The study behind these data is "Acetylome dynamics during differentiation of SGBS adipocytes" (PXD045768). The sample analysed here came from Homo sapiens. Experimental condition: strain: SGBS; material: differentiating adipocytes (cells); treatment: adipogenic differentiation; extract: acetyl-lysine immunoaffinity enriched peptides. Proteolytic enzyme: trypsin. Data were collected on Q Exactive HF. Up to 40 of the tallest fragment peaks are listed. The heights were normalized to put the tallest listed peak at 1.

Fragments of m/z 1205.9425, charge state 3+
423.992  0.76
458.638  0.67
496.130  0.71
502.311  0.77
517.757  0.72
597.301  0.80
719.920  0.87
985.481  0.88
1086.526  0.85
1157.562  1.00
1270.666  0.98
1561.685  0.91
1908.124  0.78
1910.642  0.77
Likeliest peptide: DHIIETANMSYTNAWALSITLIATSLTSAYSTR (tentative, 60%)
Identified fragments:
423.992  0.76 = none
458.638  0.67 = none
496.130  0.71 = none
502.311  0.77 = none
517.757  0.72 = none
597.301  0.80 = y5
719.920  0.87 = none
985.481  0.88 = y9
1086.526  0.85 = y10
1157.562  1.00 = y11
1270.666  0.98 = y12
1561.685  0.91 = b14
1908.124  0.78 = none
1910.642  0.77 = none